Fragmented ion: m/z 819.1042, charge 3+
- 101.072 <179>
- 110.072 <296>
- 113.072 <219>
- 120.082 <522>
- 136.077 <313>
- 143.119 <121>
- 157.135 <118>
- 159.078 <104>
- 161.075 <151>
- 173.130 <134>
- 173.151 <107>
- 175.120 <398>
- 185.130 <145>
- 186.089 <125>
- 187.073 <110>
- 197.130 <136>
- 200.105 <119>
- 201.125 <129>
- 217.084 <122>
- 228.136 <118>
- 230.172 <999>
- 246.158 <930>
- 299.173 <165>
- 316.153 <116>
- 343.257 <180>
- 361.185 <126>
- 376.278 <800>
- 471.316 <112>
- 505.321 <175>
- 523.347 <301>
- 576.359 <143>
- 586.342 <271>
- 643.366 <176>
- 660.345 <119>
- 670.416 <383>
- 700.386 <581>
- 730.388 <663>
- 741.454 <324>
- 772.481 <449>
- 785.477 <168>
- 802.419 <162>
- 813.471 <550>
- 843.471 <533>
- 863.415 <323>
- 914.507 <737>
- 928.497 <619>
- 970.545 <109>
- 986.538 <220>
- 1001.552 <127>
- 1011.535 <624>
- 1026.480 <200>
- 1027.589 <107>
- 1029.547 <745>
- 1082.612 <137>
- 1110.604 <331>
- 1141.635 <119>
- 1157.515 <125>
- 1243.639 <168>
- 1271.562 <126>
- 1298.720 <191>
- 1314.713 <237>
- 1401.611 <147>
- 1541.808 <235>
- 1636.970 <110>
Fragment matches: y1 +R at 175.120, y2 +A at 246.158, y3 +D at 361.185, y7 at 730.388, y8 +L at 843.471, y9 +A at 914.507, y10 +L at 1027.589, y11 +N at 1141.635, b1 +[TMT6plex]-L at 343.257, b2 +Q at 471.316, b3 +D at 586.342, b4 +G at 643.366, b5 +G at 700.386, b6 +L at 813.471, b7 +D at 928.497, b8 +T at 1029.547, b10 +VD at 1243.639, b13 +ANL at 1541.808, b8-H2O at 1011.535, b9-H2O at 1110.604, a6 at 785.477, a8 at 1001.552, internal LA-CO at 157.135, internal DA-CO at 159.078, internal TV-CO at 173.130, internal LA at 185.130, internal AN at 186.089, internal DA at 187.073, internal QA at 200.105, internal TV at 201.125, internal DT at 217.084, internal NL at 228.136, internal ANL at 299.173, internal DTV at 316.153, Q immonium at 101.072, cleaved tag at 230.172
Rank 1: [TMT6plex]-LQDGGLDTVDANLALGQAIDAR
Confidence: very high
Modifications: a TMT 6/10/11-plex tag on the N-terminus
Chemical formula: C101[13C]4H176N29[15N]O37
Theoretical neutral mass: 2454.2917 Da
Cleavages seen: 17 of 21

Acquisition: In terms of species, the sample is from Cupriavidus necator H16. Experimental condition: strain: H16; material: cells. Digestion protease: trypsin. The mass spectrometer was Q Exactive. Peaks come from MaxQuant's processed lists, in which most multiply charged fragments are given as 1+.